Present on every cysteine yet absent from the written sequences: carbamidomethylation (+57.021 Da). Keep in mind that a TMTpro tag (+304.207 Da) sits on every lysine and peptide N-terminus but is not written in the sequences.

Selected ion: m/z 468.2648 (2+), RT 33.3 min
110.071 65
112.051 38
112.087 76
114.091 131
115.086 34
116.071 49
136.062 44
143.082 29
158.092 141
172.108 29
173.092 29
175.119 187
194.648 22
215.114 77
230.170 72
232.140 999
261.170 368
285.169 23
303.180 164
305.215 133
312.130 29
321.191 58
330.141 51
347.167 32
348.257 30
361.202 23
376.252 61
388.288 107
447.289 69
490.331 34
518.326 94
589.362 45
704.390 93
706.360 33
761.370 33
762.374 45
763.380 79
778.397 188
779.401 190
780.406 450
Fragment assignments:
- y1 +R, 175.119
- y2 +G, 232.140
- y3 +D, 347.167
- b1 +A, 376.252
- b2 +A, 447.289
- b3 +A, 518.326
- b4 +A, 589.362
- b5 +D, 704.390
- y1-NH3, 158.092
- y2-NH3, 215.114
- y3-NH3, 330.141
- a1, 348.257
- a3, 490.331
- int AA-CO, 115.086
- int AA, 143.082
- R-NH3 immonium, 112.087
- tag ion, 305.215
Matches:
1) AAAADGR - secure, 99%
Elemental formula: C32[13C]7H67N11[15N]2O13
Precursor error: -0.7 ppm
Backbone bonds with an ion: 6 of 6
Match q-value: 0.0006
Observed mass: 934.515 Da

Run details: The sample analysed here came from Homo sapiens. Enzyme used for proteolysis: trypsin. Note that the data were acquired on Orbitrap Exploris 480 with HCD fragmentation.